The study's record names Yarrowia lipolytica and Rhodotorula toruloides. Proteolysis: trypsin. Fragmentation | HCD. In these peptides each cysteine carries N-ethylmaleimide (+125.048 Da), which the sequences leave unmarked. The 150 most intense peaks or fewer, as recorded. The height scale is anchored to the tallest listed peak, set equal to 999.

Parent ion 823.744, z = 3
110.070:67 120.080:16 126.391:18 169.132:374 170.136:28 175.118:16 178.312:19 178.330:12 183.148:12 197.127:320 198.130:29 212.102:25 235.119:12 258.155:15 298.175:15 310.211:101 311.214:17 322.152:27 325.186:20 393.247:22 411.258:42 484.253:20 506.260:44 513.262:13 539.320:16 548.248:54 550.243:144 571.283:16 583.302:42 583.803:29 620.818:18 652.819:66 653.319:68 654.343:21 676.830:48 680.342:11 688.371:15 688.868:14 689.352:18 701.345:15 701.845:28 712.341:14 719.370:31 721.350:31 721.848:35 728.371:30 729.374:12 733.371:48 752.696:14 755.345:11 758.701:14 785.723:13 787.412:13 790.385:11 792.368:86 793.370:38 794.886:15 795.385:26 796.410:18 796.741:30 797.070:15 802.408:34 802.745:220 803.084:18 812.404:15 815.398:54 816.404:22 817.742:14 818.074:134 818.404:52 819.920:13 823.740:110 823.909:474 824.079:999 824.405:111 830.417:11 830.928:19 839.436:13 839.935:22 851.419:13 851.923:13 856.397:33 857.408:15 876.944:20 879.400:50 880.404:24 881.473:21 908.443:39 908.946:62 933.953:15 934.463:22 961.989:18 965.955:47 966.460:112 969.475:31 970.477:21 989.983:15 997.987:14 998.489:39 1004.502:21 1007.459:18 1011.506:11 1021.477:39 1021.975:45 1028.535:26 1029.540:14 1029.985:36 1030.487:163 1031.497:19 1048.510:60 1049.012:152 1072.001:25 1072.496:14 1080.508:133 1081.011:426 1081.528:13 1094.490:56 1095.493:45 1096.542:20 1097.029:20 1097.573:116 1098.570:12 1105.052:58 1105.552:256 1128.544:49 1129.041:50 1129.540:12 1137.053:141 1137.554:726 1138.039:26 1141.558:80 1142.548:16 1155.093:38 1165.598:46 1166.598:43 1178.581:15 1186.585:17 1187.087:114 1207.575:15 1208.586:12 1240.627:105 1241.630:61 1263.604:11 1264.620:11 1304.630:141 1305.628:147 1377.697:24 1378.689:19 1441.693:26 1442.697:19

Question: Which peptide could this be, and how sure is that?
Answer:
1. PVLTQDNLFHPLSQSPFPEM(ox)R	99%

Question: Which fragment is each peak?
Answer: imm(H) = 110.070; imm(F) = 120.080; a2 = 169.132; a2 isotope = 170.136; y1 = 175.118; b2 = 197.127; b2 isotope = 198.130; y2-CH4SO = 258.155; internal PLS = 298.175; b3 = 310.211; b3 isotope = 311.214; y2 = 322.152; b4-H2O = 393.247; b4 = 411.258; y4-CH4SO = 484.253; internal PLSQS = 513.262; b5 = 539.320; y4 = 548.248; b10 2+ = 583.302; b10 2+ isotope = 583.803; y11-CH4SO 2+ = 620.818; y11 2+ = 652.819; y11 2+ isotope = 653.319; b6 = 654.343; b12 2+ = 688.371; b12 2+ isotope = 688.868; y12-H2O 2+ = 712.341; y12 2+ = 721.350; y12 2+ isotope = 721.848; y6-CH4SO = 728.371; y6-CH4SO isotope = 729.374; y6 = 792.368; y6 isotope = 793.370; y13 2+ = 794.886; y13 2+ isotope = 795.385; parent-CH4SO 3+ = 802.408; y7-CH4SO = 815.398; y7-CH4SO isotope = 816.404; parent-H2O 3+ = 817.742; parent-NH3 3+ = 818.074; parent-NH3 3+ isotope = 818.404; parent 3+ = 823.740; b15 2+ = 839.436; b15 2+ isotope = 839.935; y14 2+ = 851.419; y14 2+ isotope = 851.923; y7 = 879.400; y7 isotope = 880.404; b8 = 881.473; y15 2+ = 908.443; y15 2+ isotope = 908.946; y16-CH4SO 2+ = 933.953; y16-CH4SO 2+ isotope = 934.463; y16 2+ = 965.955; y17-CH4SO 2+ = 997.987; y8 = 1007.459; b9-NH3 = 1011.506; y17-NH3 2+ = 1021.477; y17-NH3 2+ isotope = 1021.975; b9 = 1028.535; b9 isotope = 1029.540; y17 2+ = 1029.985; y9-CH4SO = 1030.487; y9-CH4SO isotope = 1031.497; y18-CH4SO 2+ = 1048.510; y18-NH3 2+ = 1072.001; y18-NH3 2+ isotope = 1072.496; y18 2+ = 1080.508; y9 = 1094.490; y9 isotope = 1095.493; y19-CH4SO 2+ = 1105.052; y19-NH3 2+ = 1128.544; y19-NH3 2+ isotope = 1129.041; y19-NH3 2+ 2nd isotope = 1129.540; y19 2+ = 1137.053; b10 = 1165.598; b10 isotope = 1166.598; y20 2+ = 1186.585; y10 = 1207.575; y10 isotope = 1208.586; y11-CH4SO = 1240.627; y11-CH4SO isotope = 1241.630; y11 = 1304.630; y11 isotope = 1305.628; y12 = 1441.693; y12 isotope = 1442.697

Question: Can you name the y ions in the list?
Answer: y1, y2, y4, y6, y7, y8, y9, y10, y11, y12, y13, y14, y15, y16, y17, y18, y19 and y20.